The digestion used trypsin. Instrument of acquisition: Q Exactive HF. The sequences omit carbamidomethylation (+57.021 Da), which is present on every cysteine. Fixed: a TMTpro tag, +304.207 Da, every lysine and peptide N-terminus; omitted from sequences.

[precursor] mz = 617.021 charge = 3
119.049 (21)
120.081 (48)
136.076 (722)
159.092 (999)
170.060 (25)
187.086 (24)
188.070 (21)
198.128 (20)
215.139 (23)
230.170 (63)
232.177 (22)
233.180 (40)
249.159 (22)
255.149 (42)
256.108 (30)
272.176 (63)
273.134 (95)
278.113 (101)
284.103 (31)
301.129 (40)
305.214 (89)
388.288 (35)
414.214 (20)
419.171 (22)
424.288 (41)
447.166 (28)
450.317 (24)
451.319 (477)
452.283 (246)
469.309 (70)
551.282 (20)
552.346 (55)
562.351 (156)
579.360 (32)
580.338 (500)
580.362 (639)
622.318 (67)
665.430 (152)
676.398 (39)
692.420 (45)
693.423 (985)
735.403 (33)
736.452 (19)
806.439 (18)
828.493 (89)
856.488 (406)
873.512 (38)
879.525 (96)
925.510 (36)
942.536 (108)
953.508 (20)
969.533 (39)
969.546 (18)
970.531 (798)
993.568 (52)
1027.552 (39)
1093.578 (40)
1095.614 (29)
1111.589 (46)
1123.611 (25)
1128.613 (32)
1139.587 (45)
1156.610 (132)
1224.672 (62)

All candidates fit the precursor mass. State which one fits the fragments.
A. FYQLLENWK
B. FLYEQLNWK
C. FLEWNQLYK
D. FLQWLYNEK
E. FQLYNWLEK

E
Match counts for b and y ions: 4 for A, 2 for B, 2 for C, 5 for D and 10 for E.

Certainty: 99%
Labelled peaks: 120.081 = imm. F, 136.076 = imm. Y, 159.092 = imm. W, 273.134 = internal-NW-CO, 278.113 = internal-YN, 301.129 = internal-NW, 305.214 = tag ion, 414.214 = internal-NWL, 424.288 = a1+, 451.319 = y1+, 452.283 = b1+, 552.346 = a2+, 562.351 = y2-H2O+, 580.338 = b2+, 580.362 = y2+, 665.430 = a3+, 676.398 = b3-NH3+, 693.423 = b3+, 828.493 = a4+, 856.488 = b4+, 879.525 = y4+, 942.536 = a5+, 953.508 = b5-NH3+, 970.531 = b5+, 993.568 = y5+, 1128.613 = a6+, 1139.587 = b6-NH3+, 1156.610 = b6+